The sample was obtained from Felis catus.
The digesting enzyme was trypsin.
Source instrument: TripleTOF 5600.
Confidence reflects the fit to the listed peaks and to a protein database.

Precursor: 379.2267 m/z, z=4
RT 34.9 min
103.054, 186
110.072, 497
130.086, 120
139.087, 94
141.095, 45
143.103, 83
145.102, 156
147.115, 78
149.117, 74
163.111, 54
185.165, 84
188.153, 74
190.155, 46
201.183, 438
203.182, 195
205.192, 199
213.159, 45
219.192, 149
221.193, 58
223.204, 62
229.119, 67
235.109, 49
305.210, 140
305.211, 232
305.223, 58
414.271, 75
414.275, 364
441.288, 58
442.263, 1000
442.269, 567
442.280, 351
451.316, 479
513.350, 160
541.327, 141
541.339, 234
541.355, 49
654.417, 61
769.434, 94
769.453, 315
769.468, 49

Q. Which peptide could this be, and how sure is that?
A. (itraq8)-HVIDFFK(itraq8) [confident]

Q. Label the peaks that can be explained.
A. {"H immonium": 110.072, "intact tag": 305.211, "a1": 414.275, "b1": 442.269, "y1": 451.316, "a2": 513.350, "b2": 541.339, "b3": 654.417, "b4": 769.453}

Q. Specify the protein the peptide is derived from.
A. RRM domain-containing protein (RBM12, A0ABI7ZVU7), residues 445 to 451.

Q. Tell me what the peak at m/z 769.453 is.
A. m/z 769.453 corresponds to b4, i.e. the first 4 residues (HVID), charge 1+.